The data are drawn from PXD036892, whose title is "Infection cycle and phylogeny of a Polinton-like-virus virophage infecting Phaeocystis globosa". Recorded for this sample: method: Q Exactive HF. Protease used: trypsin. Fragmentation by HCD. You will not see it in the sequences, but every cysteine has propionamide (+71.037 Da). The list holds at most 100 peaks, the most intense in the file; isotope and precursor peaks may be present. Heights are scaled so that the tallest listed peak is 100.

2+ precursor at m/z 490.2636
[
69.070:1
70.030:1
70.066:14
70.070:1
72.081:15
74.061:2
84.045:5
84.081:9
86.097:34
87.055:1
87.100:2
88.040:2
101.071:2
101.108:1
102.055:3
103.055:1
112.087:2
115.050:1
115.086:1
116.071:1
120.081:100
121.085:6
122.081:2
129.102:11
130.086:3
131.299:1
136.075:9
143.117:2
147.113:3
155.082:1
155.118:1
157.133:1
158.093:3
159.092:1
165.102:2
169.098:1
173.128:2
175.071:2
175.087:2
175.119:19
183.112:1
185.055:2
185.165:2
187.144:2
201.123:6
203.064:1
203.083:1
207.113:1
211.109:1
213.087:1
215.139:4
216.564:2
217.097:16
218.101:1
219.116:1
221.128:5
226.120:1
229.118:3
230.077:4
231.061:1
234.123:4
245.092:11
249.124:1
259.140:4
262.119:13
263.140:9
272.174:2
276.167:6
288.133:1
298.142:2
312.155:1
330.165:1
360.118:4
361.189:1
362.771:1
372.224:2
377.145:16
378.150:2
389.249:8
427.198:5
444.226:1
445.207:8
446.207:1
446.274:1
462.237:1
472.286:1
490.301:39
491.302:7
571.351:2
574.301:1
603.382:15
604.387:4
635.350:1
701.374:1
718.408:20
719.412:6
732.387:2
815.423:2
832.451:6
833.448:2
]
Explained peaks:
- 175.119: y1 +R
- 276.167: y2 +T
- 389.249: y3 +L
- 603.382: y5 +IT
- 718.408: y6 +N(+0.98)
- 832.451: y7 +N
- 262.119: b2 +FN
- 377.145: b3 +N(+0.98)
- 158.093: y1-NH3
- 259.140: y2-NH3
- 372.224: y3-NH3
- 472.286: y4-H2O
- 815.423: y7-NH3
- 245.092: b2-NH3
- 360.118: b3-NH3
- 234.123: a2
- 187.144: int IT-CO
- 201.123: int N(+0.98)I-CO
- 215.139: int IT
- 229.118: int N(+0.98)I
- 230.077: int NN(+0.98)
- 312.155: int N(+0.98)IT-H2O
- 330.165: int N(+0.98)IT
- 74.061: imm T
- 86.097: imm L/I
- 87.055: imm N
- 112.087: imm R-NH3
- 120.081: imm F
- 87.100: imm L/I iso1
- 121.085: imm F iso1
- 378.150: b3 iso1
- 604.387: y5 iso1
- 719.412: y6 iso1
- 833.448: y7 iso1
Candidate: FNN(+0.98)ITLTR
Confidence: very strong, 99%
Chemical formula: C43H70N12O14
Calculated mass: 978.5134 Da
Intensity explained: 58%
Bonds covered: 6 of 7
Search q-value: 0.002
Protein: CTP synthase (PANT1444_LOCUS19494, A0A7S0I1V9)
Order not shown by the fragments: I4-T5